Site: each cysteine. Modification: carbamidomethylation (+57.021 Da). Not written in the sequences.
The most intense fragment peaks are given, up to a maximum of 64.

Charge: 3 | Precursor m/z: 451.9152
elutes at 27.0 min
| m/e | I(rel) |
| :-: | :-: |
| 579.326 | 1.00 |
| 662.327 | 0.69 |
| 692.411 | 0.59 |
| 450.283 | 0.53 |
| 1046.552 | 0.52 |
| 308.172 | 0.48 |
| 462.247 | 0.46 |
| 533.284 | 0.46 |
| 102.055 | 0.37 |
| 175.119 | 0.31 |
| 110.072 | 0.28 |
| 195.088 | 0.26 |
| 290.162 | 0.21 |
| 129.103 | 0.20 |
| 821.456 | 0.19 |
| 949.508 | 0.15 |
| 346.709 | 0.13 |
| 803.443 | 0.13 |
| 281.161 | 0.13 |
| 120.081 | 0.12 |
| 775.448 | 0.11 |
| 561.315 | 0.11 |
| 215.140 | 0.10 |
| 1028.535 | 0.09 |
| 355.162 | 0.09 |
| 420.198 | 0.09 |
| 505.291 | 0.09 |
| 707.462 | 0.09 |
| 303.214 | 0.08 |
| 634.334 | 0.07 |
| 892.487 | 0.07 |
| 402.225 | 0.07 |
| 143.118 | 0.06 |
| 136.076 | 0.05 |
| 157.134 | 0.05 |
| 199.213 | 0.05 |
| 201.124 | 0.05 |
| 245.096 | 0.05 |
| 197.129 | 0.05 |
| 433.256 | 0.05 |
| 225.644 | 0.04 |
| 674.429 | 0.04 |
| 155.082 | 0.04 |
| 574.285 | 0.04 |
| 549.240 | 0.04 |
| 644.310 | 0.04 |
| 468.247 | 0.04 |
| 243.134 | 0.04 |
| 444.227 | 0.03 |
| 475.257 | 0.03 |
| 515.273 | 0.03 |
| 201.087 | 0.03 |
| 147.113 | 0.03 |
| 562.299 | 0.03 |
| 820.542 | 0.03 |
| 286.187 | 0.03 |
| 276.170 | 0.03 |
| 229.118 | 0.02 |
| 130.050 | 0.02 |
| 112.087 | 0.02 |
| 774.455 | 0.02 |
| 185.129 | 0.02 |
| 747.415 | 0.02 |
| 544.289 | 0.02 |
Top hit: HGIPGAEIEFKR (confident)
Elemental formula: C61H96N18O17; Calculated mass: 1352.7201 Da; Share of listed intensity explained: 79%; Bonds covered: 10 of 11; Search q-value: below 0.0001; Source protein: Large ribosomal subunit protein mL38 (SMACR_07044, A0A8S8ZZZ6); Position in protein: 405-416; Species: Sordaria macrospora; Order not fixed by the main ion series: H1-G2
Fragment matches: 102.055 imm E, 110.072 imm H, 112.087 imm R-NH3, 120.081 imm F, 155.082 int(PG), 175.119 y1, 195.088 b2, 201.087 int(AE), 215.140 int(EI-CO), 225.644 y3^2, 243.134 int(EI), 276.170 int(FK), 281.161 y4-H2O^2, 286.187 y2-NH3, 303.214 y2, 308.172 b3, 346.709 y5^2, 355.162 int(PGAE), 402.225 y6-H2O^2, 433.256 y3-NH3, 450.283 y3, 462.247 b5, 468.247 int(PGAEI), 475.257 y8^2, 505.291 a6, 515.273 b6-H2O, 533.284 b6, 561.315 y4-H2O, 562.299 y4-NH3, 579.326 y4, 634.334 a7, 644.310 b7-H2O, 662.327 b7, 692.411 y5, 803.443 y6-H2O, 821.456 y6, 892.487 y7, 949.508 y8

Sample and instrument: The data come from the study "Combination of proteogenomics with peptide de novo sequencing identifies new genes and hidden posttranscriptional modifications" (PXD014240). Material from Sordaria macrospora was analysed. The sample was digested using trypsin.